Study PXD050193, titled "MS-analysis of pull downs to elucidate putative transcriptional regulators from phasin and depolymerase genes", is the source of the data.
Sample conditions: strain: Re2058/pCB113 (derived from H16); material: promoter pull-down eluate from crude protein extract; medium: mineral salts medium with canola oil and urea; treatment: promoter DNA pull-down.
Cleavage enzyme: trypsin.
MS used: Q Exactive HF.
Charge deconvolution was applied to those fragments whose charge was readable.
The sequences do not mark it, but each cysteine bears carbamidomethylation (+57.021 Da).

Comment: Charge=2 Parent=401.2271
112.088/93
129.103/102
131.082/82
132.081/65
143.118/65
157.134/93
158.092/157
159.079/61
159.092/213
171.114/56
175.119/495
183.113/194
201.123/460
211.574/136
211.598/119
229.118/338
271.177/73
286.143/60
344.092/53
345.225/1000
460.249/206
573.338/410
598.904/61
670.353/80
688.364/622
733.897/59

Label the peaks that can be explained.
175.119 y1, 345.225 y3, 460.249 y4, 573.338 y5, 688.364 y6, 229.118 b2, 158.092 y1-17, 271.177 y2-17, 670.353 y6-18, 201.123 a2, 143.118 internal-GL-28, 171.114 internal-GL, 112.088 immonium R-17

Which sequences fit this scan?
IDLDGLR (98%)

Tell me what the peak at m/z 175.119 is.
m/z 175.119 is y1: the last residue (R), charge 1+.

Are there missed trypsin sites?
Zero missed sites.

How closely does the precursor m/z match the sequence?
The mass error is +0.5 ppm, as the calculated m/z is 401.2269.